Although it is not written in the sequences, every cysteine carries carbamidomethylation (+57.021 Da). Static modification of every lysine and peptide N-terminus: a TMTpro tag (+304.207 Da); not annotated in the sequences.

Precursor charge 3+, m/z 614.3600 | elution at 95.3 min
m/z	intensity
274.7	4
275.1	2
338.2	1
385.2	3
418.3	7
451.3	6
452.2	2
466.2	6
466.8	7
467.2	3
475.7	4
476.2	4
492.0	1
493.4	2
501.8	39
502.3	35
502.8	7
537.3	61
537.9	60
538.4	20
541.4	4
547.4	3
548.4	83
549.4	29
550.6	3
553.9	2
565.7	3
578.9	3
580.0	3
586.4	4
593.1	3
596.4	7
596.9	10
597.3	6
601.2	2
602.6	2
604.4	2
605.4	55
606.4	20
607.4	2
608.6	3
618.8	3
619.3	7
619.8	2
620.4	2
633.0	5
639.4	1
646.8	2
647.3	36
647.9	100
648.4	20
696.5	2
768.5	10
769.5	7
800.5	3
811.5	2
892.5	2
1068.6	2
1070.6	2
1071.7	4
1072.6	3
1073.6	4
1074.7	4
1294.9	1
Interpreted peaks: y1 at 451.3 | y2 at 548.4 | y2^2+ at 274.7 | y3 at 605.4 | y4 at 768.5 | b1 at 418.3 | b4 at 800.5 | b5^2+ at 466.2 | b6^2+ at 501.8 | b7 at 1073.6 | b7^2+ at 537.3 | b8^2+ at 618.8 | b9^2+ at 647.3 | b3-H2O at 596.4 | a3 at 586.4 | y1 iso1 at 452.2 | y2 iso1 at 549.4 | y3 iso1 at 606.4
Proposed peptides:
* LPVWMAAYGPK, probability 99%
Modifications: only the fixed ones
Molecular formula: C76[13C]14H139N15[15N]4O19S
Calculated monoisotopic mass: 1840.0566 Da
Mass error: +0.8 ppm
Share of listed intensity explained: 51%
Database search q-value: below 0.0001
Neutral mass: 1840.058 Da

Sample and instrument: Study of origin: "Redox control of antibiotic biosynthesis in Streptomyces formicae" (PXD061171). Taxon: Streptomyces formicae. Protein digestion was performed with trypsin. The instrument in this experiment was Orbitrap Eclipse; ions were fragmented by CID. Fragments were measured at unit resolution, so match them within 0.5 m/z.